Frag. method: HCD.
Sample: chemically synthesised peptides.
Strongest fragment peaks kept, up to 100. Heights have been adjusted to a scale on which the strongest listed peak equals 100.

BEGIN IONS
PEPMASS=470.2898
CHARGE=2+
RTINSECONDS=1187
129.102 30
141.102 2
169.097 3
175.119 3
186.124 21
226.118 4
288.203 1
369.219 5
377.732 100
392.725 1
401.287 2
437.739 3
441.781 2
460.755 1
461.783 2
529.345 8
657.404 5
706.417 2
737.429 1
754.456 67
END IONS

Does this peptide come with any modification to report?
No, nothing to report.

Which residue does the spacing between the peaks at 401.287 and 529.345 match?
Difference 128.058, in line with glutamine (Q) (residue mass 128.059).

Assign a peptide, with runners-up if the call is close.
1. GKPQQLLR (confidence 99%)

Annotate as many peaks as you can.
* 169.097 = b2-NH3
* 175.119 = y1
* 186.124 = b2
* 226.118 = int. PQ
* 288.203 = y2
* 369.219 = y6-NH3++
* 377.732 = y6++
* 401.287 = y3
* 441.781 = y7++
* 529.345 = y4
* 657.404 = y5
* 737.429 = y6-NH3
* 754.456 = y6